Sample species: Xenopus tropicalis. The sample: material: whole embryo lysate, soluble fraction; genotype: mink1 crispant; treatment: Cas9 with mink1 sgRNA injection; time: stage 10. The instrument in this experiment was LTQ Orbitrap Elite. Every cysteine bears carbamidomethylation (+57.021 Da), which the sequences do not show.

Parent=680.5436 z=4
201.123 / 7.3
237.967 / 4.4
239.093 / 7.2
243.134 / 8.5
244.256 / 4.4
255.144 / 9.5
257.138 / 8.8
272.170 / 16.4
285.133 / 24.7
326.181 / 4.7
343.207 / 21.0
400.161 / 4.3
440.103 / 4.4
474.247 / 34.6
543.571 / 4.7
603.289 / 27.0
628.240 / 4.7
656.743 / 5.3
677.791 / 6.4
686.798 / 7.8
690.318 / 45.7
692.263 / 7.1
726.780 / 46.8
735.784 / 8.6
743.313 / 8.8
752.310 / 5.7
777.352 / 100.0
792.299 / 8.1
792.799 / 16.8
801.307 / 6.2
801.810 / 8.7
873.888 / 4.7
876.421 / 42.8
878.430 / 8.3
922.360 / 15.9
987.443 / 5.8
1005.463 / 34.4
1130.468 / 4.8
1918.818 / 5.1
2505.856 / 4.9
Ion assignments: y2 (272.170), y3 (343.207), y4 (474.247), y5 (603.289), y6 (690.318), y7 (777.352), y8 (876.421), y9 (1005.463), b2 (285.133), b3 (400.161), b11^2 (628.240), b12^2 (656.743), b13^2 (692.263), b14^2 (735.784), b15^2 (801.307), b17^2 (922.360), y2-17 (255.144), y3-17 (326.181), y9-18 (987.443), b14-98^2 (686.798), b14-18^2 (726.780), b15-98^2 (752.310), b15-18^2 (792.299), b15-17^2 (792.799), a2 (257.138), internal-IE (243.134), b15^2 isotope (801.810)
Leading candidate: HFDSTGRSS(+79.97)AEGASMIEVSSEMAPR
Confidence in the match: 0.30
Other candidates: HFDS(+79.97)TGRSSAEGASMIEVSSEMAPR, 0.30; HFDSTGRS(+79.97)SAEGASMIEVSSEMAPR, 0.25; HFDST(+79.97)GRSSAEGASMIEVSSEMAPR, 0.10
Precursor neutral mass: 2718.145 Da